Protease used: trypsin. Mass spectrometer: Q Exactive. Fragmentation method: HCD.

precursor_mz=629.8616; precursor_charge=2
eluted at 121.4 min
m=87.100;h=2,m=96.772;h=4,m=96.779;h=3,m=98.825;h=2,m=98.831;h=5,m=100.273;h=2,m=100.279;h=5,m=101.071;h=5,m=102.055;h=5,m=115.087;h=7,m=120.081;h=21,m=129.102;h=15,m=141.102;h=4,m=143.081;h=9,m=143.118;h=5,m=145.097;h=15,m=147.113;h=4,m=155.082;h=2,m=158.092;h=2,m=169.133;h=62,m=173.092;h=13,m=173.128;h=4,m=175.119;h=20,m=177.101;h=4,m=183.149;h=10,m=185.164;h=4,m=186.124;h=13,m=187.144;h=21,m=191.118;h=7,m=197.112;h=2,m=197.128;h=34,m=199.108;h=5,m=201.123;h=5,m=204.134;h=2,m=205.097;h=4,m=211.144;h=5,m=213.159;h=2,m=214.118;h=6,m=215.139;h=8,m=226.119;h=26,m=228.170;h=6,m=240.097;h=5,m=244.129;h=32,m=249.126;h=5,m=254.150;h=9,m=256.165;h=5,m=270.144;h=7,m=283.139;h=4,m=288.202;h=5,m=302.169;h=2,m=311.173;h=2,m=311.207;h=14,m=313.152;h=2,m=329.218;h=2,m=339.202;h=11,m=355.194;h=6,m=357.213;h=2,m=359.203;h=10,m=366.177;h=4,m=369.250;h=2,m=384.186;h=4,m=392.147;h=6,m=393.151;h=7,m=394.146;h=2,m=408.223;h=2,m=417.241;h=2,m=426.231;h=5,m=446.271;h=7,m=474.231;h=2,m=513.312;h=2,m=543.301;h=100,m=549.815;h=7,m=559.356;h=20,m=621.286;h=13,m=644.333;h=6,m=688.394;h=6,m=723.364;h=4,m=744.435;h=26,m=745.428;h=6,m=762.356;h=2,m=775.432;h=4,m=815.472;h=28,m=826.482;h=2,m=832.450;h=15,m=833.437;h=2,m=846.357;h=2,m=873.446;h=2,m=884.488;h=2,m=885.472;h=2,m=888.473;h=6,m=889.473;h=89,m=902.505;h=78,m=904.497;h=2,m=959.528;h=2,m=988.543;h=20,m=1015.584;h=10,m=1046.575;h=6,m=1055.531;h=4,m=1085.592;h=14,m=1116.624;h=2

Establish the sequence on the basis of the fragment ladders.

The precursor ion at m/z 629.8616 carries charge 2+, so its neutral mass is 1257.709 Da.

y series | from C-terminus | start H2O + H+ (19.018):
y1 175.119: +156.101 = R
y2 288.202: +113.083 = L/I
y 559.356: +271.154 = a gap (residues unknown)
y 744.435: +185.079 = tentatively A + N, or G + Q, order unknown
y 815.472: +71.037 = A
y 902.505: +87.033 = S
y 1015.584: +113.079 = L/I
Step from the last y ion to MH+: 243.13 = tentatively D + K, or R + S, order unknown

Starting from a proton (1.007), the b series reads from the N-terminus:
b2 143.081: +142.074 = tentatively A + A
b3 244.129: +101.048 = T
b4 357.213: +113.084 = L/I

These steps get as far as {142.074}TLSA{185.079}{271.154}LR, leaving the gaps open. L = Leu or Ile.

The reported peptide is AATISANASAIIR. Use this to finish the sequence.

The gap of 142.074 is AA, calculated 142.074.
The gap of 185.079 is NA, calculated 185.080.
The gap of 271.154 is SAI, calculated 271.153.
Its calculated mass is 1257.704 Da, and the precursor gives 1257.709.

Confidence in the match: 99%
Ions assigned: 115.09 is a2, 143.08 is b2, 158.09 is y1-NH3, 175.12 is y1, 226.12 is b3-H2O, 244.13 is b3, 288.20 is y2, 302.17 is int. TIS, 329.22 is a4, 339.20 is b4-H2O, 357.21 is b4, 426.23 is b5-H2O, 549.82 is y11-H2O 2+, 559.36 is y5, 744.44 is y7, 815.47 is y8, 884.49 is y9-H2O, 885.47 is y9-NH3, 902.51 is y9, 1015.58 is y10